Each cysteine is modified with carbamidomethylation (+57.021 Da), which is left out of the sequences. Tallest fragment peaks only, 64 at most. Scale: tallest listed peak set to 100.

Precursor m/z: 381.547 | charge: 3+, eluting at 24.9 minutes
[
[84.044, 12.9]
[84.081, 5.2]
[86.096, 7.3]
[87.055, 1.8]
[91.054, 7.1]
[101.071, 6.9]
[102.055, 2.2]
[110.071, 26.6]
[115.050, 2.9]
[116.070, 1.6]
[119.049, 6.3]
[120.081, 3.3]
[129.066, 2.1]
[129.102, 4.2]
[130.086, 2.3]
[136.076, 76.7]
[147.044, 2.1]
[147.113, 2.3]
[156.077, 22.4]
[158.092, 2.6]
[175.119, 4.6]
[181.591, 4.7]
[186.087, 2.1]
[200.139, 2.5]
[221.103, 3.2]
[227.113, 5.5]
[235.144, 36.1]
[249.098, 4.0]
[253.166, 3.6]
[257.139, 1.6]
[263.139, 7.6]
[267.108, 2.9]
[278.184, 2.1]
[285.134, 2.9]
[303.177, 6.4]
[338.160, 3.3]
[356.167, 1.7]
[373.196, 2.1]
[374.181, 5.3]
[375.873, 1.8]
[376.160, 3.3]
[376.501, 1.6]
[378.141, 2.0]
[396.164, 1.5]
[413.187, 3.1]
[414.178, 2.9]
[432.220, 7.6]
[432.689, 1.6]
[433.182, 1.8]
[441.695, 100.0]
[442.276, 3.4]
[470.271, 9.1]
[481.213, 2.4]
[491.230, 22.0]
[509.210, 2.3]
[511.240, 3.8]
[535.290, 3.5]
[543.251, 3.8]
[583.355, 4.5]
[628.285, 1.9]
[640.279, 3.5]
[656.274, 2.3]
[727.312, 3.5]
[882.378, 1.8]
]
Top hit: LRAELQEGAR
Confidence: 0.90
Elemental formula: C47H83N17O16
Monoisotopic mass: 1141.6204 Da
Cleavages seen: 5 of 9
Organism: Homo sapiens
Observed mass: 1141.619 Da
Specificity: one end was not made by the enzyme
Identified fragments: {"84.04": "imm(E-H2O)", "86.10": "imm(L/I)", "101.07": "imm(Q)", "102.06": "imm(E)", "158.09": "y1-NH3", "175.12": "y1", "253.17": "b2-NH3", "303.18": "y3", "375.87": "precursor-NH3+++", "432.22": "y4", "442.28": "a4", "470.27": "b4", "543.25": "y5-NH3", "583.36": "b5"}

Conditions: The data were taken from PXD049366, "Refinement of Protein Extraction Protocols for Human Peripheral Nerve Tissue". The sample originates from Homo sapiens. The sample: material: sural nerve tissue, fresh frozen; extract: RIPA buffer, Bullet Blender. Proteins were digested with trypsin. Fragment spectra were generated by HCD and measured on Orbitrap Eclipse.